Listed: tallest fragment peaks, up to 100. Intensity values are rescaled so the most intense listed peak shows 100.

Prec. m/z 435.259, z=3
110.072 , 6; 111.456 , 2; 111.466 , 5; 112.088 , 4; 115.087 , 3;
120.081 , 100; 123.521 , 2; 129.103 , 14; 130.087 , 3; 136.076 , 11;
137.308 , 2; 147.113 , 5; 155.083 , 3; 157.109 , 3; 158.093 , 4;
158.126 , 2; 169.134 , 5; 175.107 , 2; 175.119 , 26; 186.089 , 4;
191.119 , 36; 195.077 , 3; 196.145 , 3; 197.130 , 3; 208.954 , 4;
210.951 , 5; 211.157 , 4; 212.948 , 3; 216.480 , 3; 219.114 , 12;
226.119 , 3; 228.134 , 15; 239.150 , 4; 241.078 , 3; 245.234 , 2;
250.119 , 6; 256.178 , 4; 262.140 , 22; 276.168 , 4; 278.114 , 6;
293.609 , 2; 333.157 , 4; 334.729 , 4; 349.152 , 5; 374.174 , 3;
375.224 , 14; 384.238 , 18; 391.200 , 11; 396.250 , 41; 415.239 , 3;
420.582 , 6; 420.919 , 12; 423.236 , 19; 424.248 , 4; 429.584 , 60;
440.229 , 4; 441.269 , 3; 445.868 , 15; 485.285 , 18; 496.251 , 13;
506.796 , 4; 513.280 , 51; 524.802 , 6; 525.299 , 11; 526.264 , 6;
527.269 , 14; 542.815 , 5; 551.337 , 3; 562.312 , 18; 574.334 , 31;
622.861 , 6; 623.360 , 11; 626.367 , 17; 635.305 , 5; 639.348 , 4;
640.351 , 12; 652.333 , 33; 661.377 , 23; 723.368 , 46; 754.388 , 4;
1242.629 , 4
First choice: RVQEIVRFTR
Assignment confidence: 0.99
Mods: none
Bonds covered: 8 of 9
Protein: Pseudouridylate synthase RPUSD4, mitochondrial (RPUSD4, Q96CM3)
Taxon: Homo sapiens
Labelled peaks: immonium F 120.081 | prec-NH3+++ 429.584 | b4 513.280 | y6++ 396.250 | y9++ 574.334 | y1 175.119 | y5-NH3 661.377 | y3 423.236 | y4-NH3 562.312 | b3 384.238 | a4 485.285 | b5 626.367 | VQ internal 228.134 | b4-NH3 496.251 | y8++ 524.802 | immonium R-NH3 112.088 | y1-NH3 158.093 | y2 276.168 | b2-NH3 239.150 | b2 256.178 | b7++ 441.269 | y1-H2O 157.109

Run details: The sample was taken from Homo sapiens. The digesting enzyme was trypsin. Dissociation method: HCD.